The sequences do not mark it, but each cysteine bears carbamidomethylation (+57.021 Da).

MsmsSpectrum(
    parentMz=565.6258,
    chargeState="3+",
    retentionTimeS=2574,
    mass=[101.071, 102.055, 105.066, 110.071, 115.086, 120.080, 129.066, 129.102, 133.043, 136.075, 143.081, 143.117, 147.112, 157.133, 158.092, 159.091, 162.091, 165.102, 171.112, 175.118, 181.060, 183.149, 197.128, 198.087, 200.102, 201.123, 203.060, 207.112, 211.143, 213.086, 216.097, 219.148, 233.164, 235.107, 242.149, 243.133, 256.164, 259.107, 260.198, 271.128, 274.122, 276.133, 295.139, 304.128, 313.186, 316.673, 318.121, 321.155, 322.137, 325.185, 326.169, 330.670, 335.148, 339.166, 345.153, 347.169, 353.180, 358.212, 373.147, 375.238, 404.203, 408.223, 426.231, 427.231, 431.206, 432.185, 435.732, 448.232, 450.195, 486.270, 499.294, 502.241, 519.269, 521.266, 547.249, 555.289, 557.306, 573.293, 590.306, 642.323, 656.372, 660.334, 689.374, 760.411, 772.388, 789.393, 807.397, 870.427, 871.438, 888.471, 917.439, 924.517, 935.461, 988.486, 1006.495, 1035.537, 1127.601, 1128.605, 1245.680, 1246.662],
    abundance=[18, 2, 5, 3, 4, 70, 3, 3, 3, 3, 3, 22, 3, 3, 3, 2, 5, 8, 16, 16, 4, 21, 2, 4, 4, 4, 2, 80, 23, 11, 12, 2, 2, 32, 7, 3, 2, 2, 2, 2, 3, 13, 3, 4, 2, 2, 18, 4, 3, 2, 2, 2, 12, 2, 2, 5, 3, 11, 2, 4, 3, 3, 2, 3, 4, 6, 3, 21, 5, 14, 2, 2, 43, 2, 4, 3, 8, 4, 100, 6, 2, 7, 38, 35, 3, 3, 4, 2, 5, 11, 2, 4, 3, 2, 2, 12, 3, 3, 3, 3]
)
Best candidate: SFSQPLFQAVAAICR, probability 0.99
Calculated monoisotopic mass: 1693.8610 Da
Mass error: -3.2 ppm
Share of listed intensity explained: 84%
Protein: Fermitin family homolog 3 (FERMT3, Q86UX7)
Location: 115-129
Stretches of unproven order: S1-F2
Interpreted peaks:
- imm Q, 101.07
- internal AA-CO, 115.09
- imm F, 120.08
- imm C(cam), 133.04
- internal AA, 143.08
- internal AV-CO, 143.12
- y1-NH3+, 158.09
- internal AV, 171.11
- y1+, 175.12
- internal PL-CO, 183.15
- internal SQ-H2O, 198.09
- internal QA, 200.10
- a2+, 207.11
- internal PL, 211.14
- internal SQ, 216.10
- b2+, 235.11
- internal AVA, 242.15
- internal AAI, 256.16
- internal IC, 274.12
- internal FQ, 276.13
- b3-H2O+, 304.13
- internal AVAA, 313.19
- y2-NH3+, 318.12
- b3+, 322.14
- y2+, 335.15
- internal FQA, 347.17
- internal PLF, 358.21
- internal SQPL, 426.23
- y3-NH3+, 431.21
- b4-H2O+, 432.19
- y3+, 448.23
- b4+, 450.20
- internal QPLF, 486.27
- y4-NH3+, 502.24
- y4+, 519.27
- b5+, 547.25
- internal PLFQA, 557.31
- y5+, 590.31
- b6-H2O+, 642.32
- internal PLFQAV, 656.37
- b6+, 660.33
- y6+, 689.37
- y7+, 760.41
- b7-H2O+, 789.39
- b7+, 807.40
- y8-NH3+, 871.44
- y8+, 888.47
- b8+, 935.46
- b9-H2O+, 988.49
- b9+, 1006.50
- y9+, 1035.54
- y11+, 1245.68

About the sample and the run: Derived from Homo sapiens. Recorded for this sample: run type: fraction series; strain: HCCLM3; material: cells; health: hepatocellular carcinoma; method: Q Exactive, data-dependent LC-MS/MS. The fragments were produced by HCD.